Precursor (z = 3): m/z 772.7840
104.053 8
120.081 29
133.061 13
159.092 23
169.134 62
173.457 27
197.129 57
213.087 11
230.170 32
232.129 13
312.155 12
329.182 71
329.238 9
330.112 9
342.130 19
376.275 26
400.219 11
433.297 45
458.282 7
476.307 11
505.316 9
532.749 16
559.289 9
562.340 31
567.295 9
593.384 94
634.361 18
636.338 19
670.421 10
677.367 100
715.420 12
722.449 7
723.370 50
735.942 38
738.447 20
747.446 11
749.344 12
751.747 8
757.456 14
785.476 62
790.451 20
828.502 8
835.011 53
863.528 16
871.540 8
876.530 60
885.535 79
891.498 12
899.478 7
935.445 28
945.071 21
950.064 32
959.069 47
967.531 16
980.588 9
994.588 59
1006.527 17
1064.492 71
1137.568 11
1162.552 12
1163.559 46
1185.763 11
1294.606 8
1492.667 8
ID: [TMT6plex]-VETGVLK[TMT6plex]PGMVVTFAPVN
ID confidence: high
Modifications: a TMT 6/10/11-plex tag on the N-terminus and a TMT 6/10/11-plex tag on K7 | Formula: C101[13C]8H180N22[15N]2O28S | Intensity explained: 52% | Bond coverage: 14 of 17 | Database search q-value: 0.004 | Specificity: one end was not made by the enzyme
What each peak is:
104.053 8 immonium M
120.081 29 immonium F
133.061 13 y1
159.092 23 unknown
169.134 62 internal-PV-CO
173.457 27 unknown
197.129 57 internal-PV
213.087 11 unknown
230.170 32 intact tag
232.129 13 y2
312.155 12 y3-NH3
329.182 71 y3
329.238 9 b1
330.112 9 unknown
342.130 19 unknown
376.275 26 unknown
400.219 11 y4
433.297 45 unknown
458.282 7 b2
476.307 11 unknown
505.316 9 unknown
532.749 16 unknown
559.289 9 unknown
562.340 31 unknown
567.295 9 unknown
593.384 94 b7^2
634.361 18 unknown
636.338 19 unknown
670.421 10 b9^2
677.367 100 unknown
715.420 12 b5
722.449 7 unknown
723.370 50 unknown
735.942 38 b10^2
738.447 20 unknown
747.446 11 unknown
749.344 12 unknown
751.747 8 unknown
757.456 14 unknown
785.476 62 b11^2
790.451 20 unknown
828.502 8 b6
835.011 53 b12^2
863.528 16 unknown
871.540 8 unknown
876.530 60 b13-H2O^2
885.535 79 b13^2
891.498 12 unknown
899.478 7 unknown
935.445 28 unknown
945.071 21 unknown
950.064 32 b14-H2O^2
959.069 47 b14^2
967.531 16 unknown
980.588 9 unknown
994.588 59 b15^2
1006.527 17 unknown
1064.492 71 unknown
1137.568 11 unknown
1162.552 12 unknown
1163.559 46 unknown
1185.763 11 b7
1294.606 8 unknown
1492.667 8 unknown

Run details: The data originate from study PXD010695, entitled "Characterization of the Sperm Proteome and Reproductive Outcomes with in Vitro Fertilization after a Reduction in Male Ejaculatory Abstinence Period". Biological source: Homo sapiens. Conditions of this sample: material: sperm from semen; clinical group: normal. The sample was digested using trypsin. Data were collected with HCD fragmentation on Orbitrap Fusion.